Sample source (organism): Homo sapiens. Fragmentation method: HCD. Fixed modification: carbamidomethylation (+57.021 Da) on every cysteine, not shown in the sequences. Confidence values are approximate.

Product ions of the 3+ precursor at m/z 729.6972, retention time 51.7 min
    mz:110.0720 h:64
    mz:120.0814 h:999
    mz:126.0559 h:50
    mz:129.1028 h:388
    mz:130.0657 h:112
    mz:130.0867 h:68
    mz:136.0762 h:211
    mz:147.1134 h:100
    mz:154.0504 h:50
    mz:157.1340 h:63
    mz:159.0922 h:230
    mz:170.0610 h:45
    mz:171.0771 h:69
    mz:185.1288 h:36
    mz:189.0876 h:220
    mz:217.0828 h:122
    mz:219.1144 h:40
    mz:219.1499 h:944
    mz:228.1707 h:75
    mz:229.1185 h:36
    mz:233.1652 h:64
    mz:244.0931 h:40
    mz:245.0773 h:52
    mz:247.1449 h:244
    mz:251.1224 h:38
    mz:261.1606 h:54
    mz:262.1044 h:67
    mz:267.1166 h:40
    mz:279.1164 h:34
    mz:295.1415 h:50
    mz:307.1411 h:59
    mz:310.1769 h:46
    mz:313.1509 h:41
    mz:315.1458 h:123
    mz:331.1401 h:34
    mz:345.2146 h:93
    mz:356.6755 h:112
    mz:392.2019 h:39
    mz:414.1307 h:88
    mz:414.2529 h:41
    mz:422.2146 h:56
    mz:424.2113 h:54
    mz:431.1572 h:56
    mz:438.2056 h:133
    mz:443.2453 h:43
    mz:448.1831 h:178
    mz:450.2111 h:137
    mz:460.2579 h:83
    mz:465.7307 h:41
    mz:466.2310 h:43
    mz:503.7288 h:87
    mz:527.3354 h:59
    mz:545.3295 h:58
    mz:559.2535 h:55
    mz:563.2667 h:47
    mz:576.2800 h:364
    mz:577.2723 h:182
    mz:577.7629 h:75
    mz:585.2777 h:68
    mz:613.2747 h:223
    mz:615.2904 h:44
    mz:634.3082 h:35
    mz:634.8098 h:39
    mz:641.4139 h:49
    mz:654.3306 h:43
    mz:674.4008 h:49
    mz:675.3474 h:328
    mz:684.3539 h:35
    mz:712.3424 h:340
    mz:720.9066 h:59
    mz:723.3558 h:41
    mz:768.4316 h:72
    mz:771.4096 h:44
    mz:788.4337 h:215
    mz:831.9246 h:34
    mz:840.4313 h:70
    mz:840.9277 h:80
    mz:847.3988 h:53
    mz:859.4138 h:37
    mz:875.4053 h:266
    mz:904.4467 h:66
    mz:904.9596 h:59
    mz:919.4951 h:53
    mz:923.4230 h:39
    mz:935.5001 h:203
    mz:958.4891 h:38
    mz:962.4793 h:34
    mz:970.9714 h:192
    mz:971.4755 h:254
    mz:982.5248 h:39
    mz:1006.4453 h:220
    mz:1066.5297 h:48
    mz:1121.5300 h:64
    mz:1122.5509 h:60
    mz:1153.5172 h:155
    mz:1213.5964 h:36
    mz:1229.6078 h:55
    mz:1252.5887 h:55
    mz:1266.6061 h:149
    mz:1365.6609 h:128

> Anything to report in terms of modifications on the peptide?
No reportable modification.

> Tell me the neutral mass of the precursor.
2186.070 Da, where the mass equals 3 times (m/z − 1.00728).

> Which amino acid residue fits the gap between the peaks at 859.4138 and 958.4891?
Subtraction gives 99.0753, which matches the residue mass of valine (V) (99.0684).

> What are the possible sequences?
FVPSQHYVYMFLVKWQD, probability 99%

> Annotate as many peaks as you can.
{"120.0814": "immonium F", "219.1499": "a2", "576.2800": "y4", "712.3424": "int(PSQHYV)", "675.3474": "y5", "971.4755": "y15^2 iso1", "247.1449": "b2", "159.0922": "immonium W", "613.2747": "int(PSQHY)", "788.4337": "y6", "136.0762": "immonium Y", "935.5001": "y7", "970.9714": "y15^2", "448.1831": "y3", "450.2111": "int(PSQH)", "315.1458": "int(WQ)", "228.1707": "int(VK)", "262.1044": "y2", "233.1652": "int(FL-28)", "110.0720": "immonium H", "527.3354": "int(LVKW)", "431.1572": "y3-17", "1252.5887": "b10", "559.2535": "y4-17", "1229.6078": "y9", "261.1606": "int(FL)", "245.0773": "y2-17", "295.1415": "int(PSQ-18)", "563.2667": "int(HYVY)", "771.4096": "y6-17", "443.2453": "int(KWQ)", "313.1509": "int(PSQ)", "414.2529": "int(VKW)", "244.0931": "y2-18", "392.2019": "int(MFL)", "958.4891": "b8", "251.1224": "int(MF-28)", "859.4138": "b7", "279.1164": "int(MF)"}

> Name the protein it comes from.
Neutrophil cytosol factor 1 (NCF1, P14598), residues 18 to 34.